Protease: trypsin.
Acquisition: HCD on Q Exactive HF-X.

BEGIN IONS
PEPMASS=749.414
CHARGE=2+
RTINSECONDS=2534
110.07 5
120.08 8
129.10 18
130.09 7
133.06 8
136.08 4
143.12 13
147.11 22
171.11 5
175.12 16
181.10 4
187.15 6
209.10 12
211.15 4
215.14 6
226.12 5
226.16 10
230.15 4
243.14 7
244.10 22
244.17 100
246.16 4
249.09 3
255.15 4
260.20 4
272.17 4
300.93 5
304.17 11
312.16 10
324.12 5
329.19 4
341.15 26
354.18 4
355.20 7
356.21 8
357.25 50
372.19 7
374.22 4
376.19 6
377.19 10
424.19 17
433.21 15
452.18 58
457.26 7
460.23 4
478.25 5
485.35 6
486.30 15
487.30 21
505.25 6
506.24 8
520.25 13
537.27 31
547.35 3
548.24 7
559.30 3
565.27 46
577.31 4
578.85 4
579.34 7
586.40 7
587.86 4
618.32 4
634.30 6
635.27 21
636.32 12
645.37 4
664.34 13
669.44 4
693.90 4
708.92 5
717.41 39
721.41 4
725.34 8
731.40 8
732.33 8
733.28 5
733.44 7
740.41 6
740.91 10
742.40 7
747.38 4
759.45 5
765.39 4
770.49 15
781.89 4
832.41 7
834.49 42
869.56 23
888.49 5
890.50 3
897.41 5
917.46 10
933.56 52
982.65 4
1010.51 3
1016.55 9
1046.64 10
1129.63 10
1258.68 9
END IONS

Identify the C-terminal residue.
Lysine, K.

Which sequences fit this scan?
* [Gln->pyro-Glu]-QPDQIVTM[Oxidation]TKPLK (high, 99%)

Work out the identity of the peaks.
452.18 is b4 | 933.56 is y8 | 357.25 is y3 | 565.27 is b5 | 834.49 is y7 | 717.41 is precursor-CH4SO++ | 537.27 is a5 | 341.15 is internal PDQ | 869.56 is y8-CH4SO | 147.11 is y1 | 129.10 is y1-H2O | 424.19 is a4 | 770.49 is y7-CH4SO | 664.34 is b6 | 209.10 is b2 | 1046.64 is y9 | 377.19 is internal M[Oxidation]TK | 740.91 is precursor-NH3++ | 130.09 is y1-NH3 | 586.40 is y5 | 579.34 is y10-NH3++ | 733.44 is y6 | 548.24 is b5-NH3 | 485.35 is y4 | 740.41 is precursor-H2O++ | 324.12 is b3 | 260.20 is y2 | 645.37 is y11++ | 693.90 is y12++ | 669.44 is y6-CH4SO | 747.38 is b7-H2O | 765.39 is b7 | 578.85 is y10-H2O++ | 181.10 is a2 | 587.86 is y10++